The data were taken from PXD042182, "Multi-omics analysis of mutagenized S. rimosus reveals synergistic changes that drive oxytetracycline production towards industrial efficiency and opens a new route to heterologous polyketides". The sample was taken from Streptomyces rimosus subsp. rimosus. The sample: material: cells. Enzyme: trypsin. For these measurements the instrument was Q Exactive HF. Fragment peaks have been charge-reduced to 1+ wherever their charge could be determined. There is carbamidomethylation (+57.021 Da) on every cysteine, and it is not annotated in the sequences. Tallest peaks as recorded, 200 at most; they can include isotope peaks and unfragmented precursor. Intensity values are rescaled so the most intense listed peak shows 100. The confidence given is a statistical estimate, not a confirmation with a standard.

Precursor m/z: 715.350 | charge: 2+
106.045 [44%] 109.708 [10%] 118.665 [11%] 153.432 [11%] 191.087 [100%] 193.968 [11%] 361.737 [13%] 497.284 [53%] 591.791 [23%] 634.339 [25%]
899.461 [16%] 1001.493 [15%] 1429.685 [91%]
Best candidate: TEQATGAHHPQPR
Match probability: 90%
Modifications: none
Formula: C59H92N22O20
Calculated mass: 1428.6858 Da
Bonds covered: 3 of 12
Taxon: Streptomyces rimosus
Measured neutral mass: 1428.685 Da
Peak assignments:
* 497.28 = y4+
* 591.79 = y11-NH3++
* 634.34 = y5+
* 899.46 = y8+
* 1429.69 = precursor+